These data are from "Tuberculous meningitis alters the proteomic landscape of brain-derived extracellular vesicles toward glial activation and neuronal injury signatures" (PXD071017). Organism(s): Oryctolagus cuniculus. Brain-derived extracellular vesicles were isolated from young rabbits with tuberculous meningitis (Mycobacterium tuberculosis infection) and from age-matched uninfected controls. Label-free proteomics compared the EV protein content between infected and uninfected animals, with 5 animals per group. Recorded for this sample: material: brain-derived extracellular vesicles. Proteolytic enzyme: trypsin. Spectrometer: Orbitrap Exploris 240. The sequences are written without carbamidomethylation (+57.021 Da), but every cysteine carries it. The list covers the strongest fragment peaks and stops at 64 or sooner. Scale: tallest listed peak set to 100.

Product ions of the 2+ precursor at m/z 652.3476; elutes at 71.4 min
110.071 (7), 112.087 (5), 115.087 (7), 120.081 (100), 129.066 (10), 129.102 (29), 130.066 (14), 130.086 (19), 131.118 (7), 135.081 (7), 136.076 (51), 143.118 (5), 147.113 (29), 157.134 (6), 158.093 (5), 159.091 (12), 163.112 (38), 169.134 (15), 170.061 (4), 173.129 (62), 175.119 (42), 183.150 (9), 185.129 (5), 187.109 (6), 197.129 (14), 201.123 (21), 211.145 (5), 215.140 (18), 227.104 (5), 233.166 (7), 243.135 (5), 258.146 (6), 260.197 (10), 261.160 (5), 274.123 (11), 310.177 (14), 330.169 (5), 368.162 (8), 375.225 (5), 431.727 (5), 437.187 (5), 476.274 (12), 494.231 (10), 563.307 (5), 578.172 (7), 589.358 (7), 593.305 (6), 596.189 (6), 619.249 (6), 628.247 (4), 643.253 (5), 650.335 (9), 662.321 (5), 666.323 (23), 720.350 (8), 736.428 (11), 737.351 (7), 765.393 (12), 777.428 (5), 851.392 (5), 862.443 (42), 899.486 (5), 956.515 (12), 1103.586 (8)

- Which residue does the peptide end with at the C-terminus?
  K = lysine.

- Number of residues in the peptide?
  A total of 11 residues.

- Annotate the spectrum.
  immonium F 120.081, y1-18 129.102, y1-17 130.086, immonium Y 136.076, y1 147.113, a2 173.129, int(LT-18) 197.129, b2 201.123, int(LT) 215.140, int(LF-28) 233.166, y2 260.197, int(LF) 261.160, int(LTD) 330.169, int(FGY) 368.162, y3 375.225, y4 476.274, y5 589.358, y6 736.428, y7 899.486, y8 956.515, y9 1103.586

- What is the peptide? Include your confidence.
  SLFGYFLTDLK
Probability: 0.99

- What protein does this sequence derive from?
  Fructose-2,6-bisphosphatase TIGAR (TIGAR, G1SGH3), residues 199 to 209.

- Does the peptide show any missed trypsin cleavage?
  The peptide contains none.

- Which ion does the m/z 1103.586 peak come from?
  The m/z 1103.586 peak is y9, meaning the last 9 residues (FGYFLTDLK), charge 1+.

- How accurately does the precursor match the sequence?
  The error is -4.1 ppm relative to the theoretical m/z of 652.3503.